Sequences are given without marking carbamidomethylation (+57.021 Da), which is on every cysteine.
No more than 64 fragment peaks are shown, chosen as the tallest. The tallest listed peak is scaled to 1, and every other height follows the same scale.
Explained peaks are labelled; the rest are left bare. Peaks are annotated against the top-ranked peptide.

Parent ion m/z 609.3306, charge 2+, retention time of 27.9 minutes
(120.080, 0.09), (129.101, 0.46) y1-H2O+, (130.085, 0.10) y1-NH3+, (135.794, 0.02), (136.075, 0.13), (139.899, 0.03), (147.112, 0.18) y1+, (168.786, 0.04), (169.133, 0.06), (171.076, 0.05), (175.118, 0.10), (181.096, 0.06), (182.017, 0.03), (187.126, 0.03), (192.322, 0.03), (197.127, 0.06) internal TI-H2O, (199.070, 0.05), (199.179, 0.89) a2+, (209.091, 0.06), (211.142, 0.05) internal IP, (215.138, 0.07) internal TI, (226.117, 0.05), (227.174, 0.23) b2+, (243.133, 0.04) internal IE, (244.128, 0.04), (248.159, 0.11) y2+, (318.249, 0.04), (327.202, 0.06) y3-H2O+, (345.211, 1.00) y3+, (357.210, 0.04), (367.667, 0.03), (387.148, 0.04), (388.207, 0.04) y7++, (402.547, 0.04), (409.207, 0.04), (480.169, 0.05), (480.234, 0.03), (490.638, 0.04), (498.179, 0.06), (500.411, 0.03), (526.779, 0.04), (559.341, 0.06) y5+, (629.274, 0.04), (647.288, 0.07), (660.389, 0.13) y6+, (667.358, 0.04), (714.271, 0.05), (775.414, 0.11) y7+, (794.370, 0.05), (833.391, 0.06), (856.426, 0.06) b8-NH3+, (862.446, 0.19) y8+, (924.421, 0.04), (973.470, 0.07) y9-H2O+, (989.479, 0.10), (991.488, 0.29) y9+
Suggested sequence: LIESN[+0.9840]TTIPTK, 99%
Calculated monoisotopic mass: 1216.6551 Da; Intensity explained: 70%; Cleavages seen: 8 of 10; Protein: Chaperone protein DnaK (dnaK, A5FGL1); Location: 405-415; Observed mass: 1216.647 Da

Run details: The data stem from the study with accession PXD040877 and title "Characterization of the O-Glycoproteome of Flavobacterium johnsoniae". The sample analysed here came from Flavobacterium johnsoniae UW101. Digest: trypsin. The instrument was Orbitrap Fusion Lumos.